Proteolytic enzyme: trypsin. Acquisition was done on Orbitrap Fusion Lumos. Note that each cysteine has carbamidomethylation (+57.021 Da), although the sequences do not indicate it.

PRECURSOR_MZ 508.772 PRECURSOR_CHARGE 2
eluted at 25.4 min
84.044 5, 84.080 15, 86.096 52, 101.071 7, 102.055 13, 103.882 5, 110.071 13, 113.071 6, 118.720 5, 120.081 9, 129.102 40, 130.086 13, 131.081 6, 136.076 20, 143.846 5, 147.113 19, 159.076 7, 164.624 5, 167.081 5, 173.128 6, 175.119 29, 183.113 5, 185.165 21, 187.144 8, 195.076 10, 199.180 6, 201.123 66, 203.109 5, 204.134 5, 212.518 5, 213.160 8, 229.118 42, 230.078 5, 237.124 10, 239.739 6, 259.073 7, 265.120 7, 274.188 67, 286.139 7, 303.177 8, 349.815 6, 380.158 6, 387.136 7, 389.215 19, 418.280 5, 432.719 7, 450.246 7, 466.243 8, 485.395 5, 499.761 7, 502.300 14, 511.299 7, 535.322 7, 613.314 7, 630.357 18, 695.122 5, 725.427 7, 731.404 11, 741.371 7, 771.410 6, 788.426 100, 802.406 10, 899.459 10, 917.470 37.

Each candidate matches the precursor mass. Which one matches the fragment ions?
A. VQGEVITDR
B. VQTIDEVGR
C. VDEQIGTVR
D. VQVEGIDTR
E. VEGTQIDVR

Result: E, VEGTQIDVR.

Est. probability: 0.99
Assignments: 788.426 y7 | 274.188 y2 | 201.123 a2 | 86.096 immonium L/I | 229.118 b2 | 917.470 y8 | 175.119 y1 | 389.215 y3 | 630.357 y5 | 502.300 y4 | 102.055 immonium E | 731.404 y6 | 899.459 y8-H2O | 286.139 b3 | 159.076 int. GT | 101.071 immonium Q | 131.081 int. GT-CO | 84.044 immonium E-H2O